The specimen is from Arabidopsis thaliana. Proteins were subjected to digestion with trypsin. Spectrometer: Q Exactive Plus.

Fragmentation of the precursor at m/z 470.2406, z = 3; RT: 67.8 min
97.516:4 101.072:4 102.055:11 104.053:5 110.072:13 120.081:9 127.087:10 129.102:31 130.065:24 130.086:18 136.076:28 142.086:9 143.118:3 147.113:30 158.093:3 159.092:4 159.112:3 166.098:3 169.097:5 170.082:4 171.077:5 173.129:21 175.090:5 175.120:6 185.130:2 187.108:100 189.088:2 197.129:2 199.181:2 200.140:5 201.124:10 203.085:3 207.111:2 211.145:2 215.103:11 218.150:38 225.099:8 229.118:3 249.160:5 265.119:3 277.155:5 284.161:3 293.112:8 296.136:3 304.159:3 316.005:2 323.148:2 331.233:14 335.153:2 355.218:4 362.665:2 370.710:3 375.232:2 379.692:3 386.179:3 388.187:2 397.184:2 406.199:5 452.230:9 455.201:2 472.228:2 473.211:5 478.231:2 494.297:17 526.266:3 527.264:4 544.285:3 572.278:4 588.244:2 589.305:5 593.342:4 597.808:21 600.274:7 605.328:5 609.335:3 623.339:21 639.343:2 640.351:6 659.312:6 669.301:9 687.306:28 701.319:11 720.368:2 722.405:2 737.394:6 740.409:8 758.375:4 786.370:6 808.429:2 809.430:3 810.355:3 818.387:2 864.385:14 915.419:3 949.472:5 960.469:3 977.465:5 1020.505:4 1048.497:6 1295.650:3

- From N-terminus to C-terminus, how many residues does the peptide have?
  It has 12 residues.

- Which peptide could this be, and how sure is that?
  DVNRDSVEYLAK, 99%

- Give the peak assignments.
  y_1 +K (147.113) | y_2 +A (218.150) | y_3 +L (331.233) | y_4 +Y (494.297) | y_5 +E (623.339) | y_6 +V (722.405) | y_10^2 (597.808) | b_2 +DV (215.103) | b_5 +NRD (600.274) | b_6 +S (687.306) | b_7 +V (786.370) | b_8 +E (915.419) | y_1-H2O (129.102) | y_1-NH3 (130.086) | y_2-H2O (200.140) | y_2-NH3 (201.124) | y_5-H2O (605.328) | b_6-H2O (669.301) | b_6-H2O^2 (335.153) | a_2 (187.108) | a_5 (572.278) | a_6 (659.312) | a_7 (758.375) | int LA (185.130) | int VE (229.118) | int YL-CO (249.160) | int EY-CO (265.119) | int YL (277.155) | int EY (293.112) | int NRD (386.179) | int EYL-H2O (388.187) | int EYL (406.199) | int NRDS (473.211) | imm. E (102.055) | imm. Y (136.076)

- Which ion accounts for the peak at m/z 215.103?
  The identity of the m/z 215.103 peak is b_2: the first 2 residues (DV), charge 1+.

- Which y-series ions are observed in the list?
  y1, y2, y3, y4, y5, y6 and y10.

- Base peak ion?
  The m/z 187.108 peak is a_2, meaning the first 2 residues (DV), charge 1+, minus CO.